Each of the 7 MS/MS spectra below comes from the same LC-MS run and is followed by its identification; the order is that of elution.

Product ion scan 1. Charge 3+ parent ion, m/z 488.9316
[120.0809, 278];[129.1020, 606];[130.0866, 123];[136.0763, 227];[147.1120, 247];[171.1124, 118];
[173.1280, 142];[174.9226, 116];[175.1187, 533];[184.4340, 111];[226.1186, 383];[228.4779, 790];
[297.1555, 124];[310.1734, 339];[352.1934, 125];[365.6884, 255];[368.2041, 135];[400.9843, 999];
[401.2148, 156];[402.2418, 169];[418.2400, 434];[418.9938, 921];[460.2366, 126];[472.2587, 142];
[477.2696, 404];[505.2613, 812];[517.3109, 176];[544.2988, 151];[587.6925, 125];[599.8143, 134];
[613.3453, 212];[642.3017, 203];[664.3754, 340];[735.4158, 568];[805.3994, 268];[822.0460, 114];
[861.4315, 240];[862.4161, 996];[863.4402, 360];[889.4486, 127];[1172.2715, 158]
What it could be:
1. GLTLAHAASLPEER - 0.90
Modifications: none
Elemental formula: C63H105N19O21
Bond coverage: 5 of 13
Species: Homo sapiens
Measured neutral mass: 1463.773 Da
Identified fragments: 171.1124 [b2] | 175.1187 [y1] | 365.6884 [y6++] | 368.2041 [b8++] | 401.2148 [y7++] | 505.2613 [y9++] | 664.3754 [b7] | 735.4158 [b8]

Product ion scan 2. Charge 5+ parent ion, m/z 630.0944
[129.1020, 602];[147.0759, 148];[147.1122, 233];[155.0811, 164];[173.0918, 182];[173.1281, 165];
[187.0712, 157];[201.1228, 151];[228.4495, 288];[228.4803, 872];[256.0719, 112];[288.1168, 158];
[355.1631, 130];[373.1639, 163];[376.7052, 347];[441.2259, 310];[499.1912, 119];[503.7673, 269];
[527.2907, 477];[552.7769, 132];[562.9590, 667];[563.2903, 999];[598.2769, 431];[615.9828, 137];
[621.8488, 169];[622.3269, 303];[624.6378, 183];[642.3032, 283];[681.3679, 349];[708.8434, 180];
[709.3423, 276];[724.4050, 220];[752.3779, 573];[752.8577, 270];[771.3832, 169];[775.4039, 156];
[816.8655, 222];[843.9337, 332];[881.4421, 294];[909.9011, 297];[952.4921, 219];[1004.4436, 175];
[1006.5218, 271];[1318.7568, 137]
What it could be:
1. ARVAEPGAEATSSTGEESGSEHPPAVPM(+15.99)HNK - 0.90
Modifications: oxidation on M28
Elemental formula: C129H204N40O50S
Bond coverage: 11 of 30
Species: Homo sapiens
Measured neutral mass: 3145.436 Da
Identified fragments: 129.1020 [y1-H2O] | 147.1122 [y1] | 288.1168 [internal TGE] | 355.1631 [internal AEPG] | 376.7052 [b8++] | 441.2259 [b9++] | 503.7673 [y9++] | 527.2907 [b5] | 642.3032 [y5] | 681.3679 [b7] | 708.8434 [y13++] | 709.3423 [y13++ M+1] | 816.8655 [y15++] | 881.4421 [b9] | 909.9011 [y17++] | 952.4921 [b10] | 1006.5218 [y9]

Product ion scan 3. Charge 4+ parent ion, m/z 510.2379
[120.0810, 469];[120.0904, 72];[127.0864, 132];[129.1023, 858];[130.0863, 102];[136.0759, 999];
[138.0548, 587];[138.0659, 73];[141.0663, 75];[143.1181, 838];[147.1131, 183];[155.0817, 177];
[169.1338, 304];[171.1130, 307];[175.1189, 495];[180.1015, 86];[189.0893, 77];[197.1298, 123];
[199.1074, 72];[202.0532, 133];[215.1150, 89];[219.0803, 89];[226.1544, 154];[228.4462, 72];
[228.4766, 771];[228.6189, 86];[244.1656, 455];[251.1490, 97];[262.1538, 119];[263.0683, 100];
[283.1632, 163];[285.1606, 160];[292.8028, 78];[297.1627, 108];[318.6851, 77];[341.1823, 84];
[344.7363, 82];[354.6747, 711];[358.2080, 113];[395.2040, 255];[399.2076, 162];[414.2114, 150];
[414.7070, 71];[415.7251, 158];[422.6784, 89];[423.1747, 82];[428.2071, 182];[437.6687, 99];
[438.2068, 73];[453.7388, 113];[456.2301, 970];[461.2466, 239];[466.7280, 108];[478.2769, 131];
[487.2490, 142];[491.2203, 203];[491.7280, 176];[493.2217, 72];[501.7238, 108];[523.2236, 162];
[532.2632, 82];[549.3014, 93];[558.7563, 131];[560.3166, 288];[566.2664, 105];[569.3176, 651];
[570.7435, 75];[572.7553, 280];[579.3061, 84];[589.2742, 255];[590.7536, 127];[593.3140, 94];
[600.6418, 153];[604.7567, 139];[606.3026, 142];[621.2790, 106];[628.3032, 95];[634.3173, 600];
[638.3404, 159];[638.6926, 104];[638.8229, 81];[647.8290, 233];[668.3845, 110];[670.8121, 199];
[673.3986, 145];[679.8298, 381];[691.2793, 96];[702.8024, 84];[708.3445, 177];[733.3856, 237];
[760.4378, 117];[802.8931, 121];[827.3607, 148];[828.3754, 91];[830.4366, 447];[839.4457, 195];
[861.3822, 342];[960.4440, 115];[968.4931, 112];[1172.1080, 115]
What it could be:
1. AM(+15.99)ESTESRHYPVFENPK - 0.99
Modifications: oxidation on M2
Elemental formula: C88H132N24O30S
Bond coverage: 9 of 16
Species: Homo sapiens
Measured neutral mass: 2036.922 Da
Identified fragments: 120.0810 [imm F] | 129.1023 [y1-H2O] | 130.0863 [y1-NH3] | 136.0759 [imm Y] | 147.1131 [y1] | 155.0817 [b2-CH4SO] | 219.0803 [b2] | 226.1544 [y2-H2O] | 244.1656 [y2] | 341.1823 [y3-NH3] | 358.2080 [y3] | 415.7251 [y7++] | 487.2490 [y4] | 523.2236 [b9++] | 604.7567 [b10++] | 634.3173 [y5] | 702.8024 [b12++] | 733.3856 [y6] | 830.4366 [y7]

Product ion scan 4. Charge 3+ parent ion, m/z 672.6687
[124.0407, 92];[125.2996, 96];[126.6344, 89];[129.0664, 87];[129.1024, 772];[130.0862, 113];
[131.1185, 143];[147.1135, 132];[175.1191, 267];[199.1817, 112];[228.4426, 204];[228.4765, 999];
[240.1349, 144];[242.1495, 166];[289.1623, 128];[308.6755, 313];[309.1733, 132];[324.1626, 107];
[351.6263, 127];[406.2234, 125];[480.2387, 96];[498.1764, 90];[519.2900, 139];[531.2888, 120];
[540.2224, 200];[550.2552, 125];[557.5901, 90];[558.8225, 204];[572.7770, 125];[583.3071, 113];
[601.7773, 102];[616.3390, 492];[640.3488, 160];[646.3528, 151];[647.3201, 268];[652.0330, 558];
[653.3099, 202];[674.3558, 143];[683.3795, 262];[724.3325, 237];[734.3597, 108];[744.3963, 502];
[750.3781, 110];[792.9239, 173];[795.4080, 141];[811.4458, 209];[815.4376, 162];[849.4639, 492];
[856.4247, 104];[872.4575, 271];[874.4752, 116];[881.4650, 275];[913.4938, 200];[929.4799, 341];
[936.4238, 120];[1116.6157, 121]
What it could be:
1. LQARVDQM(+15.99)EGGAAGPSASVR - 0.99
Modifications: oxidation on M8
Elemental formula: C81H138N28O30S
Bond coverage: 10 of 19
Species: Homo sapiens
Measured neutral mass: 2014.984 Da
Identified fragments: 175.1191 [y1] | 242.1495 [b2] | 308.6755 [y6++] | 406.2234 [b7++] | 519.2900 [y5] | 572.7770 [b10++] | 616.3390 [y6] | 683.3795 [b6] | 744.3963 [y8] | 811.4458 [b7] | 815.4376 [y9] | 872.4575 [y10] | 929.4799 [y11]

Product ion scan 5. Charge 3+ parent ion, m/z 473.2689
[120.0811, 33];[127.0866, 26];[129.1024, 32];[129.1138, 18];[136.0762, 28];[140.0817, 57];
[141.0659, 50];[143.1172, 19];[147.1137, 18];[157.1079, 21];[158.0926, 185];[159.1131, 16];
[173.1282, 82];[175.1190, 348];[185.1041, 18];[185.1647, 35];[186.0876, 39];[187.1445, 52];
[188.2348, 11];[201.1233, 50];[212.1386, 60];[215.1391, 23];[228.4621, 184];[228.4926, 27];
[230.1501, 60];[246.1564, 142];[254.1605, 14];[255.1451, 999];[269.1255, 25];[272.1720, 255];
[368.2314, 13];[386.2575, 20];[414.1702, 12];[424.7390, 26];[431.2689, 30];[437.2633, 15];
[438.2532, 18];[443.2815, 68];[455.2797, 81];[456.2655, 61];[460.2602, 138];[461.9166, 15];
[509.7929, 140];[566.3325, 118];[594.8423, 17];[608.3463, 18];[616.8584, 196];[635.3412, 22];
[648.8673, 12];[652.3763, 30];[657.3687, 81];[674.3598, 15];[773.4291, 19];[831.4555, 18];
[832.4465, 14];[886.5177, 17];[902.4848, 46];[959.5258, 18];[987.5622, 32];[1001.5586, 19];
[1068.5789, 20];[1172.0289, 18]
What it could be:
1. NATLVAGRFIEAR - 0.99
Modifications: none
Elemental formula: C62H104N20O18
Bond coverage: 9 of 12
Species: Homo sapiens
Measured neutral mass: 1416.785 Da
Identified fragments: 120.0811 [imm F] | 129.1138 [imm R] | 157.1079 [y1-H2O] | 158.0926 [a2] | 175.1190 [y1] | 186.0876 [b2] | 246.1564 [y2] | 269.1255 [b3-H2O] | 424.7390 [y7++] | 460.2602 [y8++] | 509.7929 [y9++] | 566.3325 [y10++] | 608.3463 [y11-NH3++] | 616.8584 [y11++] | 635.3412 [y5] | 652.3763 [y12++] | 773.4291 [y6-H2O] | 831.4555 [y7-NH3] | 902.4848 [y8-NH3] | 1001.5586 [y9-NH3]

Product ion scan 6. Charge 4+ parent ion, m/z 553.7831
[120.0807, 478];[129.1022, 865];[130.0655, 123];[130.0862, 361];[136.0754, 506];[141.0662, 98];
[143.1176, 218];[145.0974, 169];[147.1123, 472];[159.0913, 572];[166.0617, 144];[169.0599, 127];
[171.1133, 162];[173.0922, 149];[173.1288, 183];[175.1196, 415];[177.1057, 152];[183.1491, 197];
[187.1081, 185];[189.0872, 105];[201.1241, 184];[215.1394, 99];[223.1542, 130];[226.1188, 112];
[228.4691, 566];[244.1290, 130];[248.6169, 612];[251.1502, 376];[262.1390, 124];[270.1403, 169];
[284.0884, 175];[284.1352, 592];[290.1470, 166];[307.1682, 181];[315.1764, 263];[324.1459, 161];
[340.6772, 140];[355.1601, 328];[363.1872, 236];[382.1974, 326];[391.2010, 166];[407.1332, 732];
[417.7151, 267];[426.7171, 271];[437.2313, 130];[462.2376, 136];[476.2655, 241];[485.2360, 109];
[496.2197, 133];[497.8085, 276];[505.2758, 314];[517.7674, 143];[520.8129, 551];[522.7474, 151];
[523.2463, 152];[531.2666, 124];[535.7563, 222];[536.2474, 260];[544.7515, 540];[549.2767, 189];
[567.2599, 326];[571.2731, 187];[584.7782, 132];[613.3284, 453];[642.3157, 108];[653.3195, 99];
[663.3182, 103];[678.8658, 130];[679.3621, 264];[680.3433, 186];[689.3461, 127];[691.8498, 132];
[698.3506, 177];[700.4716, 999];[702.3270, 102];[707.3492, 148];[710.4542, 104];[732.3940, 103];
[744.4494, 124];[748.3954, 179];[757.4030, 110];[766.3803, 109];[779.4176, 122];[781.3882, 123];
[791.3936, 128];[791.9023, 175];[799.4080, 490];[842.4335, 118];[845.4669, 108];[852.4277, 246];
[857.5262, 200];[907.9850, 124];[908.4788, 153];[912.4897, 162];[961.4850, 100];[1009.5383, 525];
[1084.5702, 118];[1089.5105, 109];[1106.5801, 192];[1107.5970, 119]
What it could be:
1. QGDVYRQGTTPPIWHLTDK - 0.99
Modifications: none
Elemental formula: C99H150N28O30
Bond coverage: 8 of 18
Species: Homo sapiens
Measured neutral mass: 2211.103 Da
Identified fragments: 129.1022 [y1-H2O] | 130.0862 [y1-NH3] | 136.0754 [imm Y] | 147.1123 [y1] | 159.0913 [imm W] | 169.0599 [b2-NH3] | 173.0922 [y3-H2O++] | 244.1290 [y2-H2O] | 262.1390 [y2] | 284.0884 [b3-NH3] | 307.1682 [y5++] | 363.1872 [y3] | 391.2010 [y6-H2O++] | 437.2313 [internal IWH] | 476.2655 [y4] | 505.2758 [y8++] | 549.2767 [parent-H2O++++] | 613.3284 [y5] | 698.3506 [b13-H2O++] | 791.3936 [b14-H2O++] | 791.9023 [b14-H2O++ M+1] | 799.4080 [y6] | 912.4897 [y7] | 1009.5383 [y8]

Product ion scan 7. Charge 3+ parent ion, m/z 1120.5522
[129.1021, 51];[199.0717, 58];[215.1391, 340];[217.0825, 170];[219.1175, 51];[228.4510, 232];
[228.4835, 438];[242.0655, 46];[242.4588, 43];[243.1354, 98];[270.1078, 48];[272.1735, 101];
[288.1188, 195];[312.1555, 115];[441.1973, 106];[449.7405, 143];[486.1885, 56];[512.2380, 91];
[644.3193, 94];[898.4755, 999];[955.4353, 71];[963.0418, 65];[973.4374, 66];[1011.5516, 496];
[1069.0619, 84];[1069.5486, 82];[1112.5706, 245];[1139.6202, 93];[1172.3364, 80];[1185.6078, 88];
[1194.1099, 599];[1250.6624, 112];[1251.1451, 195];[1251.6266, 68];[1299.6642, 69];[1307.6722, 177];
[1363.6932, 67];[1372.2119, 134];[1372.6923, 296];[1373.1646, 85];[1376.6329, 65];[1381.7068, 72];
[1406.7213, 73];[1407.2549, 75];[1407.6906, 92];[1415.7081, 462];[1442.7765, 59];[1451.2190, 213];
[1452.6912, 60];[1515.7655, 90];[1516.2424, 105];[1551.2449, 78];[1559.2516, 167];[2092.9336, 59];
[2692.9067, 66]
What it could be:
1. EISEASENIYSDVRGLSQNQQIPQNSVTPR - 0.99
Modifications: none
Elemental formula: C140H227N43O53
Bond coverage: 15 of 29
Species: Homo sapiens
Measured neutral mass: 3358.635 Da
Identified fragments: 199.0717 [internal SE-H2O] | 215.1391 [a2] | 217.0825 [internal SE] | 243.1354 [b2] | 270.1078 [internal SEA-H2O] | 272.1735 [y2] | 288.1188 [internal SEA] | 312.1555 [b3-H2O] | 441.1973 [b4-H2O] | 449.7405 [y8++] | 512.2380 [b5-H2O] | 898.4755 [y8] | 955.4353 [b9-H2O] | 973.4374 [b9] | 1011.5516 [y9] | 1069.0619 [y19++] | 1112.5706 [y20++] | 1139.6202 [y10] | 1185.6078 [y21-NH3++] | 1194.1099 [y21++] | 1250.6624 [y22++] | 1307.6722 [y23++] | 1363.6932 [y12-H2O] | 1372.2119 [y24++] | 1381.7068 [y12] | 1406.7213 [y25-H2O++] | 1415.7081 [y25++] | 1451.2190 [y26++] | 1515.7655 [y27++] | 1559.2516 [y28++]

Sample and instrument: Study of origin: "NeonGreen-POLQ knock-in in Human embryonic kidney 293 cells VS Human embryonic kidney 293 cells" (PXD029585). The origin of the sample is Homo sapiens. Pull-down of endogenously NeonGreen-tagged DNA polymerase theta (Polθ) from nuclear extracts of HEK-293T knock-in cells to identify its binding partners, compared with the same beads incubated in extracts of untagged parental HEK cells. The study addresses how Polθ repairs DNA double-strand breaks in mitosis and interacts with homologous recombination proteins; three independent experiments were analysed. Sample details: strain: HEK-293T; material: nuclear extract; extract: mNeonGreen-Trap immunoprecipitation. Protein cleavage by trypsin. Instrument: Orbitrap Exploris 480, HCD.